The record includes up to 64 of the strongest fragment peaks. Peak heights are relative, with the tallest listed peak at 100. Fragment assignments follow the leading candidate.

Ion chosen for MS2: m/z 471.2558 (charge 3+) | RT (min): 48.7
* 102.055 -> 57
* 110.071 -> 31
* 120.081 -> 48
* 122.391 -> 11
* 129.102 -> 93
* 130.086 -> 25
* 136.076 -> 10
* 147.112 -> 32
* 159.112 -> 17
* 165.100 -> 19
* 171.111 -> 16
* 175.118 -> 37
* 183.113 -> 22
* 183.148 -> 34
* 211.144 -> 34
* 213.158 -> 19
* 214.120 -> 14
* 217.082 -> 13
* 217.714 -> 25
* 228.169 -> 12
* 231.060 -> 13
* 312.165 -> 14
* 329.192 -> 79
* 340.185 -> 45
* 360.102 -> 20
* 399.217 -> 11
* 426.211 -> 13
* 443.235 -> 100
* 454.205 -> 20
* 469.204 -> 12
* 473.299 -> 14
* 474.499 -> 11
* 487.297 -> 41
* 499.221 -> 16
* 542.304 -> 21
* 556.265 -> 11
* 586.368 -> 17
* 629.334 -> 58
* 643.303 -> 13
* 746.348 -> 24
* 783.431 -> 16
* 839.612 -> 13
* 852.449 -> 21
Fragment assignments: y1 (175.118) | y3 (329.192) | y3(2+) (165.100) | y4 (443.235) | y5 (542.304) | y6 (629.334) | b2 (228.169) | y3-NH3 (312.165) | y4-NH3 (426.211) | b2-NH3 (211.144) | b8-H2O (852.449) | PLE internal (340.185) | PLESE internal (556.265) | imm. E (102.055)
Proposed peptides:
#1 KVPLESESVNPGR [0.99]
Molecular formula: C60H102N18O21 | Calculated mass: 1410.7467 Da | Explained intensity: 44% | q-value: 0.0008 | From protein: UBX domain-containing protein 11 (Ubxn11, Q9D572)

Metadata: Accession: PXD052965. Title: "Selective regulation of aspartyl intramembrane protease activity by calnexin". The material is from Mus musculus. Conditions of this sample: material: testis; treatment: immunoprecipitation with anti-SPPL2c beads; extract: 0.5% DDM lysate, on-bead tryptic digest. The enzyme used for digestion was trypsin. Instrument | Q Exactive HF.